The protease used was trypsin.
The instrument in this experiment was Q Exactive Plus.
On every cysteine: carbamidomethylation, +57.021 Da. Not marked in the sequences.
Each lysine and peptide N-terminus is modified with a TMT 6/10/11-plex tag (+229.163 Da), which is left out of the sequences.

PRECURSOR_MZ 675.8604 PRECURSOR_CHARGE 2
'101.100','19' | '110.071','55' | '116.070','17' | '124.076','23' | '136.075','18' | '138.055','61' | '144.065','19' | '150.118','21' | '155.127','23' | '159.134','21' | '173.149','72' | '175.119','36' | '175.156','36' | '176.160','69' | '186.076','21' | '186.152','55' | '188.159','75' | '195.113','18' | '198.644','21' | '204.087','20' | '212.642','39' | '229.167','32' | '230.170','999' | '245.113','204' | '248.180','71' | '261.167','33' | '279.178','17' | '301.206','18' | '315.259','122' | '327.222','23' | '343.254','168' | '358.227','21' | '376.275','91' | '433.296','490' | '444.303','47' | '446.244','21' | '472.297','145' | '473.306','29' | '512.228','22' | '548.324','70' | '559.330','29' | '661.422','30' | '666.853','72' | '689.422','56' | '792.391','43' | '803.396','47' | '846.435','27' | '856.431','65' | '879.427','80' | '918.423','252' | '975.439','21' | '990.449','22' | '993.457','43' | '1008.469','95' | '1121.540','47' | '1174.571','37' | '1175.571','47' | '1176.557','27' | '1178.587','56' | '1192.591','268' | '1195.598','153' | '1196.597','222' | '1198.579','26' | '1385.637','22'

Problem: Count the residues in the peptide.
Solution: 8 residues long.

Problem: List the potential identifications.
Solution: LESDEDGK
Estimated confidence: almost certain, 99%

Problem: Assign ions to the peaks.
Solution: 230.170 -> whole tag, 315.259 -> a1, 343.254 -> b1, 376.275 -> y1, 433.296 -> y2, 444.303 -> a2, 472.297 -> b2, 548.324 -> y3, 559.330 -> b3, 666.853 -> parent-H2O++, 792.391 -> y5, 803.396 -> b5, 879.427 -> y6, 918.423 -> b6, 975.439 -> b7, 990.449 -> y7-H2O, 1008.469 -> y7

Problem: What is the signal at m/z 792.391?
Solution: The ion y5 accounts for m/z 792.391: the last 5 residues (DEDGK), charge 1+.

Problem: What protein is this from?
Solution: Latherin (LATH, P82615), residues 138 to 145 (shared; other genes: 2).